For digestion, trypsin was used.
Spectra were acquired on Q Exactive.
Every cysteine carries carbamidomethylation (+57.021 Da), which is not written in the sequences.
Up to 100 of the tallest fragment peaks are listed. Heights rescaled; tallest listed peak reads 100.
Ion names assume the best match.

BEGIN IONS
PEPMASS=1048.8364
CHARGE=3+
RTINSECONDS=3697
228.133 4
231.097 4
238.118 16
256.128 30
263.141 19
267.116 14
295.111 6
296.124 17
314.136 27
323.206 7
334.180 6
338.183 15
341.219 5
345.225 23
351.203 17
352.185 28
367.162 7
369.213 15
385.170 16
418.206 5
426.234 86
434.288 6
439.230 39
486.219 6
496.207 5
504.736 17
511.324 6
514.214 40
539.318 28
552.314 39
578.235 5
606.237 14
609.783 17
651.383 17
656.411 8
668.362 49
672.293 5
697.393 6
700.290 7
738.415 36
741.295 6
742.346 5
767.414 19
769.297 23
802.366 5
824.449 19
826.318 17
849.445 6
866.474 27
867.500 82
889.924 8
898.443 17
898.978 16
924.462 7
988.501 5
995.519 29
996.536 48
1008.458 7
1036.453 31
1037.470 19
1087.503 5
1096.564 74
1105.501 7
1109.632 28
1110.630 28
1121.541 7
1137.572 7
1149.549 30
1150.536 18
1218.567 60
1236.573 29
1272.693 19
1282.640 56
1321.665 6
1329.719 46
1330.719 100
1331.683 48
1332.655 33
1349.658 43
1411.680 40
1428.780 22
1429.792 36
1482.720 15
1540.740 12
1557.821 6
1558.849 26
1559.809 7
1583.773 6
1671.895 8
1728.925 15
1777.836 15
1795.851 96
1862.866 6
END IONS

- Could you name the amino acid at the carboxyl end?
  Arginine, symbol R.

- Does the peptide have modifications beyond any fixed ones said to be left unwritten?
  No reportable modification.

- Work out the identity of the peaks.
  338.183 y2 +YR, 439.230 y3 +T, 552.314 y4 +L, 651.383 y5 +V, 738.415 y6 +S, 866.474 y7 +Q, 995.519 y8 +E, 1096.564 y9 +T, 1282.640 y10 +W, 1411.680 y11 +E, 1482.720 y12 +A, 1583.773 y13 +T, 1795.851 y15 +PD, 295.111 b2 +MY, 606.237 b5 +SSH, 769.297 b6 +Y, 826.318 b7 +G, 1036.453 b9 +PI, 1149.549 b10 +I, 1236.573 b11 +S, 1349.658 b12 +I, 1862.866 b17, 849.445 y7-NH3, 1777.836 y15-H2O, 889.924 y15-NH3 2+, 1218.567 b11-H2O, 609.783 b11-H2O 2+, 267.116 a2, 1008.458 a9, 1121.541 a10, 1321.665 a12, 296.124 int PDT-H2O, 314.136 int PDT, 385.170 int PDTA, 514.214 int PDTAE, 700.290 int PDTAEW

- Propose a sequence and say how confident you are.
  MYSSHYGPIISIPDTAEWTEQSVLTYR
Conf.: 99%
Other candidates: none close

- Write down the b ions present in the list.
  b2, b5, b6, b7, b9, b10, b11, b12 and b17.